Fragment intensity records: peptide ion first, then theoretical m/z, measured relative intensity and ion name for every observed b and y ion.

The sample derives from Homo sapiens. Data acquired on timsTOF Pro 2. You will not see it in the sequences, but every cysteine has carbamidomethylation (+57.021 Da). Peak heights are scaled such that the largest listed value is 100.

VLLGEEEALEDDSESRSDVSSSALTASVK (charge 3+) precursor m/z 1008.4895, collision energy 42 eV
747.892 84 y15^2
970.956 66 y19^2
1035.477 97 y20^2
1092.019 100 y21^2
1127.538 97 y22^2
1192.059 95 y23^2
1251.643 39 y13
1256.580 92 y24^2
1349.612 80 y26^2
1406.154 96 y27^2

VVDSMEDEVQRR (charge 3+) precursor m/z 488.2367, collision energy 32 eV
230.143 99 y3^2
279.677 21 y4^2
331.220 6 y2
344.198 57 y5^2
401.712 66 y6^2
459.279 31 y3
466.233 30 y7^2
531.753 40 y8^2
532.244 58 b5
575.269 100 y9^2
632.783 52 y10^2
682.317 42 y11^2
687.390 15 y5
802.417 23 y6
931.459 57 y7

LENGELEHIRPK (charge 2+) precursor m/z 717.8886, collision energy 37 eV
357.177 43 b3
513.351 49 y4
650.410 100 y5
779.452 46 y6
892.536 23 y7
922.427 37 b8
1021.579 8 y8
1035.510 38 b9
1078.600 38 y9
1191.612 8 b10
1192.643 7 y10

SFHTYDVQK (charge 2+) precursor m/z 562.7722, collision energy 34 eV
275.171 62 y2
372.167 100 b3
374.240 42 y3
473.214 31 b4
489.267 29 y4
636.278 35 b5
652.330 34 y5
751.305 24 b6
753.378 38 y6
850.373 7 b7
890.437 30 y7
978.432 38 b8

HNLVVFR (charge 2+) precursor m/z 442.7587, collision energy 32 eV
252.109 71 b2
322.187 30 y2
365.193 57 b3
421.256 40 y3
464.262 25 b4
520.324 46 y4
633.408 50 y5
747.451 100 y6

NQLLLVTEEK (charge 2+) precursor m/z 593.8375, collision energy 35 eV
243.109 100 b2
276.155 93 y2
405.198 95 y3
506.246 29 y4
605.314 71 y5
718.398 70 y6
831.482 73 y7
944.566 69 y8

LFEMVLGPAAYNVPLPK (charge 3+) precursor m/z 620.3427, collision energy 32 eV
244.166 73 y2
261.160 8 b2
357.250 40 y3
390.202 35 b3
454.302 100 y4
521.243 28 b4
535.306 67 y10^2
553.371 39 y5
563.816 50 y11^2
620.311 11 b5
620.358 55 y12^2
667.414 42 y6
733.395 31 b6
790.417 31 b7
830.477 25 y7
901.514 12 y8
958.507 28 b9
972.551 13 y9
1029.544 26 b10
1069.604 14 y10
1126.625 14 y11
1306.650 30 b12

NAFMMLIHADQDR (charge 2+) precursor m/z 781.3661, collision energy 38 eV
418.204 21 y3
464.196 26 b4
533.231 33 y4
595.237 41 b5
604.269 20 y5
708.321 39 b6
741.327 100 y6
821.405 17 b7
854.411 46 y7
967.496 11 y8
1029.501 27 b9
1098.536 13 y9
1229.577 33 y10
1376.645 25 y11

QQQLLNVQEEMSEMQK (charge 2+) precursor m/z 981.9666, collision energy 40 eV
535.254 100 y4
611.351 88 b5
622.286 90 y5
1139.471 90 y9
1238.539 82 y10
1352.582 88 y11

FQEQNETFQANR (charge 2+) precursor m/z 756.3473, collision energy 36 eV
289.162 100 y2
405.177 78 b3
488.258 50 y4
635.326 67 y5
736.374 83 y6
776.321 44 b6
865.416 13 y7
877.369 45 b7
979.459 24 y8
1107.518 55 y9
1152.496 82 b9
1236.560 50 y10